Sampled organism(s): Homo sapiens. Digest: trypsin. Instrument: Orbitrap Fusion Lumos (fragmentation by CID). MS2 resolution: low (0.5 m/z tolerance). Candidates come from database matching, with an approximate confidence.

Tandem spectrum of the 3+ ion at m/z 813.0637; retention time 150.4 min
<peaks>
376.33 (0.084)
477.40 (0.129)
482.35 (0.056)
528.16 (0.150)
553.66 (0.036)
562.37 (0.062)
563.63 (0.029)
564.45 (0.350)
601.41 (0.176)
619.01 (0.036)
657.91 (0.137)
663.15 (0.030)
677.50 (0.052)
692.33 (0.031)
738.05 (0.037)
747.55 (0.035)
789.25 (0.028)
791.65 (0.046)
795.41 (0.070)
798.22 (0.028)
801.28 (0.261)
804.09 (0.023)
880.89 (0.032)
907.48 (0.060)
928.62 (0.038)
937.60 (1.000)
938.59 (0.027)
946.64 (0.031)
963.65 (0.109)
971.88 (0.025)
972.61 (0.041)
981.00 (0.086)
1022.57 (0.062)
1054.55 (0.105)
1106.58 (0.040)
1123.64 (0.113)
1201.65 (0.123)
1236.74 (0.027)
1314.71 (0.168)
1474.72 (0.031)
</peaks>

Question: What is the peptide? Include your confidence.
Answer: [+229.1629]-SETEAC[+57.0215]FFIC[+57.0215]GDNLSTK[+229.1629]
Posterior probability: 0.99

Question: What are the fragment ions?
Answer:
m/z 376.33: y(1)
m/z 477.40: y(2)
m/z 482.35: y(7)++
m/z 528.16: b(7)++
m/z 562.37: y(8)++
m/z 564.45: y(3)
m/z 601.41: b(8)++
m/z 619.01: y(9)++
m/z 657.91: b(9)++
m/z 677.50: y(4)
m/z 692.33: y(10)++
m/z 738.05: b(10)++
m/z 747.55: b(5)
m/z 791.65: y(5)
m/z 880.89: b(13)++
m/z 907.48: b(6)
m/z 928.62: b(14)-H2O++
m/z 937.60: b(14)++
m/z 963.65: y(7)
m/z 981.00: b(15)++
m/z 1022.57: b(16)-H2O++
m/z 1054.55: b(7)
m/z 1106.58: y(8)-NH3
m/z 1123.64: y(8)
m/z 1201.65: b(8)
m/z 1236.74: y(9)
m/z 1314.71: b(9)
m/z 1474.72: b(10)

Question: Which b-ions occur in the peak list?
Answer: b5, b6, b7, b8, b9, b10, b13, b14 and b15.

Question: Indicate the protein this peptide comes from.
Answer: Intermembrane lipid transfer protein VPS13B (VPS13B, Q7Z7G8), residues 473 to 489.

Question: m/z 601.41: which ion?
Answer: The signal at m/z 601.41 is annotated b(8)++: the first 8 residues (SETEACFF), charge 2+.

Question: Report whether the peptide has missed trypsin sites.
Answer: None present.